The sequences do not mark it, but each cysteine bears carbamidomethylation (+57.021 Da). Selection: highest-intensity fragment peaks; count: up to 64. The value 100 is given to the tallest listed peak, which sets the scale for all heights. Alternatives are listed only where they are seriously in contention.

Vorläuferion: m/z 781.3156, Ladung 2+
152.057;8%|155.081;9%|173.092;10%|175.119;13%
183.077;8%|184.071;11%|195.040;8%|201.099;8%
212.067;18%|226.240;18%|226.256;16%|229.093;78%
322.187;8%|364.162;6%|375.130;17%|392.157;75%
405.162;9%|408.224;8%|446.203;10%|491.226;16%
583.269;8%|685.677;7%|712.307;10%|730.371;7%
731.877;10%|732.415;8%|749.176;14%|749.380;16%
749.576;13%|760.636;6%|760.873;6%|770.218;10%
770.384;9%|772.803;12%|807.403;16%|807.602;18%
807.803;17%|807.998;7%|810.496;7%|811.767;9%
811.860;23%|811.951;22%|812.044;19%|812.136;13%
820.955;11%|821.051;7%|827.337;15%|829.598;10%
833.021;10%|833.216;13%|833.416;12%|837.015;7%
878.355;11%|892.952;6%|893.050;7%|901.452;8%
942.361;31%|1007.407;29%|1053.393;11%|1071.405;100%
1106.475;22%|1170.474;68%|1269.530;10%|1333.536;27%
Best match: NNYVEDDENM[Oxidation]FR
Estimated confidence: almost certain, 99%
Other possibilities: none found
Molecular formula: C64H92N18O26S
Error: +1.0 ppm
Cleavages seen: 9 of 11
Protein match: Glycylpeptide N-tetradecanoyltransferase 1 (NMT1, Q9LTR9)
Location: 114-125
Measured neutral mass: 1560.617 Da
Interpreted peaks:
152.057;8% (unknown)|155.081;9% (unknown)|173.092;10% (unknown)|175.119;13% (y1)
183.077;8% (unknown)|184.071;11% (unknown)|195.040;8% (unknown)|201.099;8% (a2)
212.067;18% (b2-NH3)|226.240;18% (unknown)|226.256;16% (unknown)|229.093;78% (b2)
322.187;8% (y2)|364.162;6% (a3)|375.130;17% (b3-NH3)|392.157;75% (b3)
405.162;9% (y6-H2O^2)|408.224;8% (unknown)|446.203;10% (unknown)|491.226;16% (b4)
583.269;8% (y4)|685.677;7% (unknown)|712.307;10% (y5)|730.371;7% (unknown)
731.877;10% (unknown)|732.415;8% (unknown)|749.176;14% (unknown)|749.380;16% (unknown)
749.576;13% (unknown)|760.636;6% (unknown)|760.873;6% (unknown)|770.218;10% (unknown)
770.384;9% (unknown)|772.803;12% (precursor-NH3^2)|807.403;16% (unknown)|807.602;18% (unknown)
807.803;17% (unknown)|807.998;7% (unknown)|810.496;7% (unknown)|811.767;9% (unknown)
811.860;23% (unknown)|811.951;22% (unknown)|812.044;19% (unknown)|812.136;13% (unknown)
820.955;11% (unknown)|821.051;7% (unknown)|827.337;15% (y6)|829.598;10% (unknown)
833.021;10% (unknown)|833.216;13% (unknown)|833.416;12% (unknown)|837.015;7% (unknown)
878.355;11% (unknown)|892.952;6% (unknown)|893.050;7% (unknown)|901.452;8% (unknown)
942.361;31% (y7)|1007.407;29% (y8-CH4SO)|1053.393;11% (y8-H2O)|1071.405;100% (y8)
1106.475;22% (y9-CH4SO)|1170.474;68% (y9)|1269.530;10% (unknown)|1333.536;27% (y10)

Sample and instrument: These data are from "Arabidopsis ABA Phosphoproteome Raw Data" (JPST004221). Organism(s): Arabidopsis thaliana. Conditions of this sample: strain: Col-0; genotype: wild type; material: shoot; treatment: abscisic acid (ABA); dose: 50 µM; time: 90 min; extract: phosphopeptide enrichment (HAMMOC). The protease used was trypsin. Instrument: Q Exactive, HCD.